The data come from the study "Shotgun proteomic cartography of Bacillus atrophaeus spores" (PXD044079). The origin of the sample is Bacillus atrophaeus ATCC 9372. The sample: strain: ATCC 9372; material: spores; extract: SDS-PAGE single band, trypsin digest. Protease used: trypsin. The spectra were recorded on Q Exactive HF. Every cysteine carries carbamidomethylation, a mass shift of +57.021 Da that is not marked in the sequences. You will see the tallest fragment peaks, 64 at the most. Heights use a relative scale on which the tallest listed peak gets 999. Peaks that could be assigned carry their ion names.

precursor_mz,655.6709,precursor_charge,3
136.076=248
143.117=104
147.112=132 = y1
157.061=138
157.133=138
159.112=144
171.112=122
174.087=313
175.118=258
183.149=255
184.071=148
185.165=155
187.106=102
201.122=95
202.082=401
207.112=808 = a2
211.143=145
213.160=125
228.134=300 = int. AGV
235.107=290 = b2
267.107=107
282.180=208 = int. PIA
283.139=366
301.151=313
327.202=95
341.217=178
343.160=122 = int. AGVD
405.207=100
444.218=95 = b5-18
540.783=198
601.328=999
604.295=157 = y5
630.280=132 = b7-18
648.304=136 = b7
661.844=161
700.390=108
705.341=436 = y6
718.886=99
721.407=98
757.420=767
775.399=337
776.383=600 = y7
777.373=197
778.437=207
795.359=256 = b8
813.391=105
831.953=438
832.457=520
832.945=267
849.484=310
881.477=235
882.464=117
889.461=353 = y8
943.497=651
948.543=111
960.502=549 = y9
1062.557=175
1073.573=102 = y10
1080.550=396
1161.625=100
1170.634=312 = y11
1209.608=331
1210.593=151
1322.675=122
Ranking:
- SFAGVDAFPIALATNDVEK (very strong)
Theoretical neutral mass: 1963.9891 Da
Share of listed intensity explained: 31%
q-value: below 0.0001
Protein match: NADP-dependent malic enzyme (Conversion of malate into pyruvate) (BATR1942_12395, A0ABN3ZC88)
Position in protein: 97-115
Organism: Bacillus atrophaeus
Order taken from the database: S1-F2, A3-A7, N15-E18